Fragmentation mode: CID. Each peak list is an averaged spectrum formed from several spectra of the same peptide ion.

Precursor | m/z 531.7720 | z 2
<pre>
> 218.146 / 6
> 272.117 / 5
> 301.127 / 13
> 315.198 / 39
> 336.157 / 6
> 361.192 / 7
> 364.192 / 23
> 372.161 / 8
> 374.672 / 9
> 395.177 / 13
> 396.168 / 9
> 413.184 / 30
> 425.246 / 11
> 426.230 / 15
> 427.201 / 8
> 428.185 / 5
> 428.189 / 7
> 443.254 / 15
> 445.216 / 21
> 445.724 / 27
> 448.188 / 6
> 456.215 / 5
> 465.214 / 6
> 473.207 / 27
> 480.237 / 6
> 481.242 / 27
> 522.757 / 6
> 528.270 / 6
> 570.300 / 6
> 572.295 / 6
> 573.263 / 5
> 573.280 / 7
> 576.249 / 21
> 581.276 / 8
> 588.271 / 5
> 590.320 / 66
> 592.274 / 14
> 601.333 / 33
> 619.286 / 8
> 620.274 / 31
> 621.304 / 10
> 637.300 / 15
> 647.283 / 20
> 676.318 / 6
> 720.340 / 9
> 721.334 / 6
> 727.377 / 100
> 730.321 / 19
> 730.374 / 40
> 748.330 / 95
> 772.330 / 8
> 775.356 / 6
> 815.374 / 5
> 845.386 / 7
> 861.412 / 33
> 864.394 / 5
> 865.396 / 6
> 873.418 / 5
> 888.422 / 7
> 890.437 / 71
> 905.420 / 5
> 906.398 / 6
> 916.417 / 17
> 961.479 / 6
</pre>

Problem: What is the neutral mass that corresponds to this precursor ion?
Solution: 1061.529 Da, from (m/z − 1.00728) × 2.

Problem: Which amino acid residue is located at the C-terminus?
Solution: It is lysine (K).

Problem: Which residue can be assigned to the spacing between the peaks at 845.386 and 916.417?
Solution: The gap comes to 71.031. The residue that fits is alanine (A), residue mass 71.037.

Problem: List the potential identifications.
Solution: TAYHFQPAK - 99%

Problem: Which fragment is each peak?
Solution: [(218.146, "y2"), (301.127, "int. YH"), (315.198, "y3"), (364.192, "y6(2+)"), (372.161, "int. AYH"), (374.672, "b6(2+)"), (413.184, "int. HFQ"), (425.246, "y4-18"), (426.230, "y4-17"), (443.254, "y4"), (445.216, "a4"), (445.724, "y7(2+)"), (448.188, "int. YHF"), (473.207, "b4"), (481.242, "y8(2+)"), (522.757, "precursor-18(2+)"), (576.249, "int. YHFQ"), (590.320, "y5"), (592.274, "a5"), (620.274, "b5"), (720.340, "a6"), (721.334, "a6 isotope"), (727.377, "y6"), (730.321, "b6-18"), (748.330, "b6"), (845.386, "b7"), (873.418, "y7-17"), (888.422, "a8"), (890.437, "y7"), (916.417, "b8"), (961.479, "y8")]

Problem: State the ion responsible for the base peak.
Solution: m/z 727.377 is labelled y6, which refers to the last 6 residues (HFQPAK), charge 1+.

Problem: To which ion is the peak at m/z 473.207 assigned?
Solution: m/z 473.207 is labelled b4, which refers to the first 4 residues (TAYH), charge 1+.